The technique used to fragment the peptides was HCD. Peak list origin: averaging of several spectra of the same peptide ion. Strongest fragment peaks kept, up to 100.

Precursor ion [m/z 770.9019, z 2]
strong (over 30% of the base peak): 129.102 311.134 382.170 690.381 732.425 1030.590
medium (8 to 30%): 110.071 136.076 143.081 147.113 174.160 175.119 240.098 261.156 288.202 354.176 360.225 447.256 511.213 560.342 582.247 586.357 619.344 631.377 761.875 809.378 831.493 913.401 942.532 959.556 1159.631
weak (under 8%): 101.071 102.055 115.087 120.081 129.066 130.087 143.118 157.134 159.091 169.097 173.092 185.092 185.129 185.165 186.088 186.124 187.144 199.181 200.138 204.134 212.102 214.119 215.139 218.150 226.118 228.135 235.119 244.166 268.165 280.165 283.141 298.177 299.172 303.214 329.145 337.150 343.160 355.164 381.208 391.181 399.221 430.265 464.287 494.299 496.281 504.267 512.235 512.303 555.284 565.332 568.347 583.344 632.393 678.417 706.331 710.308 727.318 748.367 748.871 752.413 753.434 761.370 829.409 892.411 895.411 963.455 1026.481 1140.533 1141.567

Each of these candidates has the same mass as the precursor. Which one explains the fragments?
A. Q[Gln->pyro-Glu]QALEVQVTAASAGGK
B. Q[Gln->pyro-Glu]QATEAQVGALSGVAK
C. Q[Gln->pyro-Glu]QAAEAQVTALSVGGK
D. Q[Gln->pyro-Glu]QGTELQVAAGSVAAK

C; Q[Gln->pyro-Glu]QAAEAQVTALSVGGK.

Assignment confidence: 99%
Matched peaks: y1 (147.113); y2 (204.134); y3 (261.156); y4 (360.225); y5 (447.256); y6 (560.342); y7 (631.377); y8 (732.425); y9 (831.493); y10 (959.556); y11 (1030.590); y12 (1159.631); b2 (240.098); b3 (311.134); b4 (382.170); b5 (511.213); b6 (582.247); b7 (710.308); b8 (809.378); y1-H2O (129.102); y1-NH3 (130.087); y2-H2O (186.124); y10-NH3 (942.532); b9-H2O (892.411); b10-H2O (963.455); a2 (212.102); a3 (283.141); a4 (354.176); int. AA-CO (115.087); int. AA (143.081); int. AL-CO (157.134); int. TA (173.092); int. AL (185.129); int. QV-CO (200.138); int. VGG (214.119); int. QV (228.135); int. AQV (299.172); int. EAQ (329.145); int. AAEA (343.160); imm Q (101.071); imm E (102.055)